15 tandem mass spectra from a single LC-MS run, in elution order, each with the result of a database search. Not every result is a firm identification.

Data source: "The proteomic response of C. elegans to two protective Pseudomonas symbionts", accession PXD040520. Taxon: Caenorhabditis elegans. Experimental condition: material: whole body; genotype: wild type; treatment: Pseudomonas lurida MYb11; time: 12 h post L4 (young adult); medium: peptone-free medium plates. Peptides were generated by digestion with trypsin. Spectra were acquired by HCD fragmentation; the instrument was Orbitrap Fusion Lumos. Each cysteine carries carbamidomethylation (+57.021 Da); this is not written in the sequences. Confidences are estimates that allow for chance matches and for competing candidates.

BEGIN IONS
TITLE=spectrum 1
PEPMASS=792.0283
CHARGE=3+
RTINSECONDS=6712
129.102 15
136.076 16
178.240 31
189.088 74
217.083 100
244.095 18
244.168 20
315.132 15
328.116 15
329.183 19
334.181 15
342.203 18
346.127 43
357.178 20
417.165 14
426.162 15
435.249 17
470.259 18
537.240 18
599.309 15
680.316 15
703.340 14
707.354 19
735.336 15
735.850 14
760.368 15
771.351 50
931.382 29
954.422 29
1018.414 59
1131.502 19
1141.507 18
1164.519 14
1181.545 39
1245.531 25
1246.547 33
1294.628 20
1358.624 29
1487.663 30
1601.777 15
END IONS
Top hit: SEEAGADILELNLSCPHGM[+15.9949]GEK as its M+1 isotope - 0.98
Mods: oxidation on M19
Protein: Dihydropyrimidine dehydrogenase [NADP(+)] (dpyd-1, Q18164)
Marked peaks: y1-18 (129.102); a2 (189.088); b2 (217.083); internal-GAD (244.095); internal-AGAD (315.132); b3-18 (328.116); internal-DIL (342.203); b3 (346.127); internal-ELN (357.178); b4 (417.165); y5 (537.240); y7-64 (707.354); y13-18(2+) (735.336); y7 (771.351); y8 (931.382); y9-64 (954.422); y9 (1018.414); y10 (1131.502); y11-64 (1181.545); y12-64 (1294.628); y12 (1358.624); y13 (1487.663)

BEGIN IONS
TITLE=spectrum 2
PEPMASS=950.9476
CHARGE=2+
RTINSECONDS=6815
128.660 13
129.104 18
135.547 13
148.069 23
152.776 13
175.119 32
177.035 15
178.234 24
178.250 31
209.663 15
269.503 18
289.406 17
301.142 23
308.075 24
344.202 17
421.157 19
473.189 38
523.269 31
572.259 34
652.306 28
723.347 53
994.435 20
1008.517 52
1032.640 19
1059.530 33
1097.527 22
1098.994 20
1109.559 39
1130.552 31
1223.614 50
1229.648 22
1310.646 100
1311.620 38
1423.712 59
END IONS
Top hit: AVCM[+15.9949]LSNTTAIAEAW[+3.9949]SR - 0.85
Mods: oxidation on M4 and oxidation to kynurenine on W15
Marked peaks: y1 (175.119); internal-CM[+15.9949] (308.075); internal-CM[+15.9949]L (421.157); y4 (523.269); y5 (652.306); y6 (723.347); b9 (994.435); y9 (1008.517); y10 (1109.559); y11 (1223.614); y12 (1310.646); y13 (1423.712)

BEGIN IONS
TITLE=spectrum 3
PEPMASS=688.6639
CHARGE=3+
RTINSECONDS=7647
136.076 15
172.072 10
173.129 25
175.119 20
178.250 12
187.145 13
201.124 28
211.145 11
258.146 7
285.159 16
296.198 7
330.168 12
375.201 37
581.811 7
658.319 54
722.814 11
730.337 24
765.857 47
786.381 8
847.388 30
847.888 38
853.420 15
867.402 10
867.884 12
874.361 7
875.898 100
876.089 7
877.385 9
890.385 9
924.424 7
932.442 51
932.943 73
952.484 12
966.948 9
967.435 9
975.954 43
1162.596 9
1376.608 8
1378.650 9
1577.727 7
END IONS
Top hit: unassigned

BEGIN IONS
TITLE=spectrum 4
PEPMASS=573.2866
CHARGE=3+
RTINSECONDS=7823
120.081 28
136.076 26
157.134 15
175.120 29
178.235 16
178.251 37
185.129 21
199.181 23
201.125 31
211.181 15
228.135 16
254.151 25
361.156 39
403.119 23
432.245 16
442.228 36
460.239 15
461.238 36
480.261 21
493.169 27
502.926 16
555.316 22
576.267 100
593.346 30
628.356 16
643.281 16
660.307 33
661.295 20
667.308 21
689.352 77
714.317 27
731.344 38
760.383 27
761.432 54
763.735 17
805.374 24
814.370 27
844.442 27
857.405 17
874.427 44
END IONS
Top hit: M[+15.9949]NVLADALNAIN[+0.9840]NAEK - 0.95
Mods: oxidation on M1 and deamidation on N12
Marked peaks: b3 (361.156); y4 (461.238); y5 (576.267); b6-17 (643.281); b6 (660.307); y6 (689.352); b7-17 (714.317); b7 (731.344); y7 (760.383); y8-17 (857.405); y8 (874.427)

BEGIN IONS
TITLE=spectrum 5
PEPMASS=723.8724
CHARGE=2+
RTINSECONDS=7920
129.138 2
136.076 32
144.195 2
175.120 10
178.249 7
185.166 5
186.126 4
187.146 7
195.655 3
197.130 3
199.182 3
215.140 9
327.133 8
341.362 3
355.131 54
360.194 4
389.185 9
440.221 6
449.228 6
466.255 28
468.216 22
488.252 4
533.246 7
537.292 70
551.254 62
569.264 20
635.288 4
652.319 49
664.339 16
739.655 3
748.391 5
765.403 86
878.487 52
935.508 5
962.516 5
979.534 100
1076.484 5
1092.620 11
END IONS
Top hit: [+27.9949]-YYITIIDAPGHR - 0.90
Mods: formylation on the N-terminus
Protein: Elongation factor 1-alpha (eef-1A.1, P53013)
Marked peaks: Y immonium (136.076); y1 (175.120); internal-IT-28 (187.146); internal-IT-18 (197.130); internal-IT (215.140); a2 (327.133); b2 (355.131); a3 (440.221); y4-17 (449.228); y4 (466.255); b3 (468.216); y5 (537.292); b4-18 (551.254); b4 (569.264); y6-17 (635.288); y6 (652.319); b5-18 (664.339); y7 (765.403); y8 (878.487); y9-17 (962.516); y9 (979.534); y10 (1092.620)

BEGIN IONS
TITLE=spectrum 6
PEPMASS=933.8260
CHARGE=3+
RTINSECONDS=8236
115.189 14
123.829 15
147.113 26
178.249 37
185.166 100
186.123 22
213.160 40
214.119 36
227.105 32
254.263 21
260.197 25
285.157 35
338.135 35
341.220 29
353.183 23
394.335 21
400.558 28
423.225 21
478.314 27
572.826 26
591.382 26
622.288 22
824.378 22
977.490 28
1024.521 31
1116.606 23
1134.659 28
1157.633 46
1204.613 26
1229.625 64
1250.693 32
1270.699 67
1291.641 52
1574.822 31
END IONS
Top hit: VIQPELASADTVTSHDASTNGLIAFIK as its M+1 isotope - 0.90
Mods: none
Protein: Glucose-6-phosphate isomerase (gpi-1, Q7K707)
Marked peaks: y1 (147.113); a2 (185.166); b2 (213.160); y2 (260.197); internal-NGL (285.157); b3 (341.220); y5 (591.382); b10 (1024.521); y11 (1134.659); y24(2+) (1229.625); y15 (1574.822)

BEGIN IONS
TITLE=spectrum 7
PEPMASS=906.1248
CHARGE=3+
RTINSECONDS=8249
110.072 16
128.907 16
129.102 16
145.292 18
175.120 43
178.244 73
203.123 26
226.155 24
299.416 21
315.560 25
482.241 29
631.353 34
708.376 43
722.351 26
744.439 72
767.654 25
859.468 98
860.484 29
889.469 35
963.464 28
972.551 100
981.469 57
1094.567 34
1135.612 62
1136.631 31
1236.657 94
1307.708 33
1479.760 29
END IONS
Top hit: EGHTIGIGDTIADQATYLDIQNTIR as its M+1 isotope - 0.90
Mods: none
Protein: DNA-directed RNA polymerase II subunit RPB1 (ama-1, P16356)
Marked peaks: H immonium (110.072); y1 (175.120); b10-18(2+) (482.241); y5 (631.353); b7 (708.376); y6 (744.439); y7 (859.468); b10-18 (963.464); y8 (972.551); b10 (981.469); b11 (1094.567); y9 (1135.612); y10 (1236.657); y11 (1307.708)

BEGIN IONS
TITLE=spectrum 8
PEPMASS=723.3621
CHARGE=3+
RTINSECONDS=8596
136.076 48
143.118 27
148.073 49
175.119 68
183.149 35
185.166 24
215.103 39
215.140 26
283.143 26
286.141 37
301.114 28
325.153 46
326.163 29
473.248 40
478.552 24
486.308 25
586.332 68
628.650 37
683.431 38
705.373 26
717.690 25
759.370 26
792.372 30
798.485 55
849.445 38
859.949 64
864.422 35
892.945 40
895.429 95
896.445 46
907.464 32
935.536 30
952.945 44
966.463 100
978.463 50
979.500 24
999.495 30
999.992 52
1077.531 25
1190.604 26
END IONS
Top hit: GIDVQQVSLVINYDLPSNR and a potassium ion in place of a proton (+37.956 Da), position not fixed by the fragments - 0.40
Marked peaks: Y immonium (136.076); a2 (143.118); y1 (175.119); y4 (473.248); y5 (586.332); p-17(3+) (717.690); y7 (864.422); b9 (978.463); y17(2+) (999.495); y17(2+) M+1 (999.992); b10 (1077.531); b11 (1190.604)

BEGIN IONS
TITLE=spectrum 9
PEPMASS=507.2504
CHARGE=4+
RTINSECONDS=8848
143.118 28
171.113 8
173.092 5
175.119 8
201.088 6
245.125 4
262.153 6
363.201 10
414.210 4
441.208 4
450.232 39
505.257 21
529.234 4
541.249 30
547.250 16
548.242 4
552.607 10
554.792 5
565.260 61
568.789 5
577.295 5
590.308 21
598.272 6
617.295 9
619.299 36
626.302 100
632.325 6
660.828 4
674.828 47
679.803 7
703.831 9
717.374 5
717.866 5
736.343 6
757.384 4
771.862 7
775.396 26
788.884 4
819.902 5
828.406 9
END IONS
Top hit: GIAELAIYPAVDPLDSTSR with a calcium ion in place of two protons (+37.947 Da); the site is not settled - 0.90
Protein: ATP synthase subunit beta, mitochondrial (atp-2, P46561)
Marked peaks: a2 (143.118); b2 (171.113); internal-AE-28 (173.092); y1 (175.119); internal-AE (201.088); y2-17 (245.125); y2 (262.153); y3 (363.201); y4 (450.232); y5-18 (547.250); y5 (565.260); y11(2+) (598.272); y12(2+) (679.803); y13(2+) (736.343); y7-18 (757.384); y14(2+) (771.862); y7 (775.396); y15-17(2+) (819.902); y15(2+) (828.406)

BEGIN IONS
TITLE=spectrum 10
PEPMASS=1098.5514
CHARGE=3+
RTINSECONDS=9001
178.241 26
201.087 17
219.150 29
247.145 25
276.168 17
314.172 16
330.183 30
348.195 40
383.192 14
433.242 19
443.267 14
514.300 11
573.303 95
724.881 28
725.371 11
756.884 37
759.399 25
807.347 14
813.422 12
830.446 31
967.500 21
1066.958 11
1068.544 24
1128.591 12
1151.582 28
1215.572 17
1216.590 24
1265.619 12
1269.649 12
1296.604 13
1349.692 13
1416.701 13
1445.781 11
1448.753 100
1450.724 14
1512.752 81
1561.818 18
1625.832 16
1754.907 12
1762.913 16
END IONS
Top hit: VFTLAESLGGYESLAELPSIM[+15.9949]THASVPAETR as its M+1 isotope - 0.90
Mods: oxidation on M21
Protein: Putative cystathionine gamma-lyase 2 (cth-2, P55216)
Marked peaks: internal-AE (201.087); a2 (219.150); b2 (247.145); y2 (276.168); internal-LAE (314.172); b3-18 (330.183); b3 (348.195); b4-18 (443.267); b5-18 (514.300); y5 (573.303); y14-64(2+) (724.881); y14(2+) (756.884); y7 (759.399); y15(2+) (813.422); y8 (830.446); y9 (967.500); y10 (1068.544); y11-64 (1151.582); y11 (1215.572); y23(2+) (1216.590); y27(2+) (1416.701); y14-64 (1448.753); y14 (1512.752); y15 (1625.832); y16 (1754.907); b17-18 (1762.913)

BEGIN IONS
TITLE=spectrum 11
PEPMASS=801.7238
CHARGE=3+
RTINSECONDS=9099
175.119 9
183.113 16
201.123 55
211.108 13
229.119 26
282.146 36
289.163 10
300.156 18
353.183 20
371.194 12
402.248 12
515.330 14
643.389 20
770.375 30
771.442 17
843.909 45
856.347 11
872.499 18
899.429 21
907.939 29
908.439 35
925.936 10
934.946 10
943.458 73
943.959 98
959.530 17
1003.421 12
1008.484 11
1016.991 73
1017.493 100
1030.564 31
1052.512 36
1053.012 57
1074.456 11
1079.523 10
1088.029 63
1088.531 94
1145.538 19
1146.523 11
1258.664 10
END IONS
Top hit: EVAAFAQFGSDLDASTQQLLNR with a sodium ion in place of a proton (+21.982 Da) (unlocalised) - 0.90
Protein: ATP synthase subunit alpha, mitochondrial (atp-1, Q9XXK1)
Marked peaks: y1 (175.119); a2 (201.123); b2-18 (211.108); b2 (229.119); b3-18 (282.146); y2 (289.163); b3 (300.156); b4-18 (353.183); b4 (371.194); y3 (402.248); y4 (515.330); y5 (643.389); y14(2+) (770.375); y6 (771.442); y15(2+) (843.909); y7 (872.499); y16-17(2+) (899.429); y16(2+) (907.939); y16(2+) M+1 (908.439); y17-17(2+) (934.946); y17(2+) (943.458); y17(2+) M+1 (943.959); y8 (959.530); b10 (1008.484); y18(2+) (1016.991); y18(2+) M+1 (1017.493); y9 (1030.564); y19(2+) (1052.512); y19(2+) M+1 (1053.012); y20-17(2+) (1079.523); y20(2+) (1088.029); y20(2+) M+1 (1088.531)

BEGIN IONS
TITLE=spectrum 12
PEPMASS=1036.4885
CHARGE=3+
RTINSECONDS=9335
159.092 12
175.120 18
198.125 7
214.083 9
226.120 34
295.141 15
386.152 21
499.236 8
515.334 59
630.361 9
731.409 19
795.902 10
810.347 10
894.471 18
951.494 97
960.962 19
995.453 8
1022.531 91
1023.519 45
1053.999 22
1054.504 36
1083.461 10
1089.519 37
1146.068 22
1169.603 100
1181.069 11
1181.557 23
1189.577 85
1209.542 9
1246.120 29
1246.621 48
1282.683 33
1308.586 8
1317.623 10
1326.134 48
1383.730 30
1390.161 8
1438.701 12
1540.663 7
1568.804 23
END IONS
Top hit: GSSPQCISLAWSQDGQTLFAGYTDNIIR with a sodium ion in place of a proton (+21.982 Da) (unlocalised) - 0.90
Protein: Small ribosomal subunit protein RACK1 (rack-1, Q21215)
Marked peaks: W immonium (159.092); y1 (175.120); internal-PQ-28 (198.125); b3-18 (214.083); internal-PQ (226.120); internal-PQC (386.152); internal-PQCI (499.236); y4 (515.334); y5 (630.361); y6 (731.409); y7 (894.471); y8 (951.494); y17(2+) (960.962); y9 (1022.531); y18(2+) (1053.999); y18(2+) M+1 (1054.504); y19(2+) (1089.519); y20(2+) (1146.068); y10 (1169.603); y21-17(2+) (1181.069); y21(2+) (1189.577); y22(2+) (1246.120); y22(2+) M+1 (1246.621); y11 (1282.683); y23-17(2+) (1317.623); y23(2+) (1326.134); y12 (1383.730); y24(2+) (1390.161); y25(2+) (1438.701); y14 (1568.804)

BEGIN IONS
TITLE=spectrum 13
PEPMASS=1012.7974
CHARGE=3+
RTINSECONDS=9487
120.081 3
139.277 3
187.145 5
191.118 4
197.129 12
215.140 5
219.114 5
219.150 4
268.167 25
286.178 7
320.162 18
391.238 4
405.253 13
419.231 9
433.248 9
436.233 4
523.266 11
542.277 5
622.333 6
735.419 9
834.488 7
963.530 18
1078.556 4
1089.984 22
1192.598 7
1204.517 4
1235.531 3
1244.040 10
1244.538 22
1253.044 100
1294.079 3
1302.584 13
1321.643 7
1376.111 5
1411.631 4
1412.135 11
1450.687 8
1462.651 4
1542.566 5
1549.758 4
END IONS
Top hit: ITAFVPNDGCLNFVEENDEVLVSGFGR + a potassium ion in place of a proton (+37.956 Da) (site open) - 0.90
Protein: Small ribosomal subunit protein uS12 (rps-23, Q19877)
Marked peaks: F immonium (120.081); a2 (187.145); internal-AF-28 (191.118); b2-18 (197.129); b2 (215.140); internal-AF (219.114); b3-18 (268.167); b3 (286.178); internal-TAF (320.162); a4 (405.253); internal-TAFV (419.231); b4 (433.248); y4 (436.233); y5 (523.266); y6 (622.333); y7 (735.419); y8 (834.488); y9 (963.530); y10 (1078.556); y11 (1192.598); y21(2+) (1204.517); y22-18(2+) (1244.040); y22-17(2+) (1244.538); y22(2+) (1253.044); y23-17(2+) (1294.079); y23(2+) (1302.584); y12 (1321.643); y24(2+) (1376.111); y25(2+) (1411.631); y25(2+) M+1 (1412.135); y13 (1450.687); y14 (1549.758)

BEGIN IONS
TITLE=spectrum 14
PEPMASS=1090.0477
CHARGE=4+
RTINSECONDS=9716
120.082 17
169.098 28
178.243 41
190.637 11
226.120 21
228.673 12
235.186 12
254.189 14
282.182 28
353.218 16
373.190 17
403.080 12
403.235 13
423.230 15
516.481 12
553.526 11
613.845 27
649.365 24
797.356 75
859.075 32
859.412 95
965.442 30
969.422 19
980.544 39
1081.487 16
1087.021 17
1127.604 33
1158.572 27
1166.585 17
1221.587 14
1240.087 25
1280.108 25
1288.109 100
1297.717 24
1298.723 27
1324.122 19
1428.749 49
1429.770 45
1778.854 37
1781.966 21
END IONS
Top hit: KLLGDPNLEFVAMPALAPPEVQMDPAMIAEYEKDLDNAAK as its M+2 isotope - 0.60
Marked peaks: F immonium (120.082); internal-PAL (282.182); internal-PALA (353.218); y4 (403.235); b11(2+) (613.845); b12(2+) (649.365); y23(3+) (859.075); y23(3+) M+1 (859.412); b9 (980.544); b10 (1127.604); y10 (1166.585); y23(2+) (1288.109); b12 (1297.717); b12 M+1 (1298.723); b13 (1428.749); y16 (1778.854)

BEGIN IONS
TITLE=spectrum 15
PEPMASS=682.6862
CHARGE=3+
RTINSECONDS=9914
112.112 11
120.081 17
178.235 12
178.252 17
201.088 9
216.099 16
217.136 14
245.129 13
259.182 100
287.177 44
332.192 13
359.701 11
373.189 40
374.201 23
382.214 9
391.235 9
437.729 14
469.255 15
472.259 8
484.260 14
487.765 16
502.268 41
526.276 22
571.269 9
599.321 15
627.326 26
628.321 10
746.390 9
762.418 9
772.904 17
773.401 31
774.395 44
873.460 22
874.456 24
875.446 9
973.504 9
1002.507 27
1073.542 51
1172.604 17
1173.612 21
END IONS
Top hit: [+26.0157]-FLSQPFQVAEVFTGHQGK - 0.90
Mods: an acetaldehyde adduct on the N-terminus
Protein: ATP synthase subunit beta, mitochondrial (atp-2, P46561)
Marked peaks: F immonium (120.081); internal-AE (201.088); internal-SQ (216.099); internal-PF-28 (217.136); internal-PF (245.129); a2 (259.182); b2 (287.177); y3 (332.192); internal-QPF (373.189); y4 (469.255); internal-PFQV (472.259); b4-18 (484.260); b4 (502.268); y5 (526.276); b5 (599.321); y6 (627.326); b6 (746.390); y14(2+) (772.904); y14(2+) M+1 (773.401); y7 (774.395); y8 (873.460); b7 (874.456); y9 (1002.507); y10 (1073.542); y11 (1172.604); b10 (1173.612)